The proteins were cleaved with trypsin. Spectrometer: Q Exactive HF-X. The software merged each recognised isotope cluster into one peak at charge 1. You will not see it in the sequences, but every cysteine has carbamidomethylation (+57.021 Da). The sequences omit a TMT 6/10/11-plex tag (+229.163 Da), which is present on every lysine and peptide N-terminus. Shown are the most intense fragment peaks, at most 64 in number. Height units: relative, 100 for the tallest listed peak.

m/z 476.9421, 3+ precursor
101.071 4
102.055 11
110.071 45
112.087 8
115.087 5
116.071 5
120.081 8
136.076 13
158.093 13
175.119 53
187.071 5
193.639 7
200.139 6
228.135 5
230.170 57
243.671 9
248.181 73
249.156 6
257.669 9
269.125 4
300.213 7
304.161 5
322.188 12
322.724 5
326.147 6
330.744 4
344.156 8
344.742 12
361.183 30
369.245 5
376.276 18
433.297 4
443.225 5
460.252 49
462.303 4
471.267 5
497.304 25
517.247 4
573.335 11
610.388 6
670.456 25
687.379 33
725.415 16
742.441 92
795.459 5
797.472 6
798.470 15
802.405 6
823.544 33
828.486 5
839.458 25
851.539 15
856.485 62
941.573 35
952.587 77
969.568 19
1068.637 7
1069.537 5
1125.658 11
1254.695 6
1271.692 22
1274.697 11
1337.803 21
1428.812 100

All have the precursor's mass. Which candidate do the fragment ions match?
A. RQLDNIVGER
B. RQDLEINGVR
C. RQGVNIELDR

Option A: RQLDNIVGER. For the b and y ions, the match counts are 15 for A, 6 for B and 4 for C.

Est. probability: 0.99
Labelled peaks: 175.119 [y(1)], 304.161 [y(2)], 361.183 [y(3)], 460.252 [y(4)], 573.335 [y(5)], 687.379 [y(6)], 802.405 [y(7)], 193.639 [b(1)++], 257.669 [b(2)++], 742.441 [b(4)], 856.485 [b(5)], 969.568 [b(6)], 1068.637 [b(7)], 1125.658 [b(8)], 1254.695 [b(9)], 158.093 [y(1)-NH3], 344.156 [y(3)-NH3], 443.225 [y(4)-NH3], 497.304 [b(2)-NH3], 249.156 [b(2)-NH3++], 610.388 [b(3)-NH3], 725.415 [b(4)-NH3], 839.458 [b(5)-NH3], 828.486 [a(5)], 941.573 [a(6)], 471.267 [precursor-NH3+++], 1428.812 [precursor], 187.071 [GE internal], 200.139 [NI-CO internal], 228.135 [NI internal], 101.071 [Q immonium], 102.055 [E immonium], 112.087 [R-NH3 immonium], 230.170 [whole tag]